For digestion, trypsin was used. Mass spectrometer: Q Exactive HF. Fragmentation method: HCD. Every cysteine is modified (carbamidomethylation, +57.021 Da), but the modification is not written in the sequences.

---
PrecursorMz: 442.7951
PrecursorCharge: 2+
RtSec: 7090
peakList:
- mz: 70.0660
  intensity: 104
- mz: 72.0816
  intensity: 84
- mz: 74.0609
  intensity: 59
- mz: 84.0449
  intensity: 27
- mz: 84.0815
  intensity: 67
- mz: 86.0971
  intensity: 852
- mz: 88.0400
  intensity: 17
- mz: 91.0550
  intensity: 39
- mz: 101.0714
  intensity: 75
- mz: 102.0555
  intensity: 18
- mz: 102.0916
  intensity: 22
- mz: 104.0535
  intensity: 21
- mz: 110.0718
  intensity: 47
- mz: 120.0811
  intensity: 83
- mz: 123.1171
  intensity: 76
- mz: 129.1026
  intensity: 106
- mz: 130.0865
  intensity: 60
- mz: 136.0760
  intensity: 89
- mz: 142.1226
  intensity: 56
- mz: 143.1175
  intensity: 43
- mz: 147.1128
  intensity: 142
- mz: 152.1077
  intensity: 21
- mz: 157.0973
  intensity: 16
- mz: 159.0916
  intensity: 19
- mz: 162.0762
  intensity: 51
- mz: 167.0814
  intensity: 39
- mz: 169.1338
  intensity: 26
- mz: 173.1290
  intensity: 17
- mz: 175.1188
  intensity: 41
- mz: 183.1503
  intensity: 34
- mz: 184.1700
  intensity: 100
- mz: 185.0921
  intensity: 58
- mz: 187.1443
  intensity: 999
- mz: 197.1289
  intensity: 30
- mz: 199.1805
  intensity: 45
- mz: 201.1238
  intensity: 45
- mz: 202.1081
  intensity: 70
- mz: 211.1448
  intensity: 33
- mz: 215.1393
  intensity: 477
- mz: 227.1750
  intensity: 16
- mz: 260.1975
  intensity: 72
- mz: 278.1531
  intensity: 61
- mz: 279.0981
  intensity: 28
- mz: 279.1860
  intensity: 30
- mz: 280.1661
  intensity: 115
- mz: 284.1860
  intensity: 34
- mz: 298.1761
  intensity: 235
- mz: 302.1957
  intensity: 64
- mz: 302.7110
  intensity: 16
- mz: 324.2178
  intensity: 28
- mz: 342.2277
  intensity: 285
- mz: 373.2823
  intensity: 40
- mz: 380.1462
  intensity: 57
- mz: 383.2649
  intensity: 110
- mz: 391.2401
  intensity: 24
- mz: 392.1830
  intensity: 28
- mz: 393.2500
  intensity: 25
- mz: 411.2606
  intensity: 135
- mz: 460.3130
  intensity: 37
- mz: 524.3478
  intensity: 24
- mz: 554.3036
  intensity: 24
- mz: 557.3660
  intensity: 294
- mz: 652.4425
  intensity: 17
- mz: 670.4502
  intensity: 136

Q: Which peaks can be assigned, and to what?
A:
  70.0660 Imm-P
  74.0609 a1
  84.0815 Imm-K-NH3
  86.0971 Imm-L/I
  129.1026 y1-H2O
  130.0865 y1-NH3
  147.1128 y1
  157.0973 internal-PS-CO
  167.0814 internal-PS-H2O
  173.1290 internal-SL-CO
  183.1503 internal-IP-CO
  185.0921 internal-PS
  187.1443 a2
  197.1289 b2-H2O
  199.1805 internal-LI-CO
  201.1238 internal-SL
  211.1448 internal-IP
  215.1393 b2
  227.1750 internal-LI
  260.1975 y2
  279.1860 y5^2
  280.1661 internal-IPS-H2O
  298.1761 internal-IPS
  373.2823 y3
  383.2649 y7-H2O^2
  411.2606 internal-LIPS
  460.3130 y4
  557.3660 y5
  652.4425 y6-H2O
  670.4502 y6

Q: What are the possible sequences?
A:
1. TLIPSLIK (confidence 99%)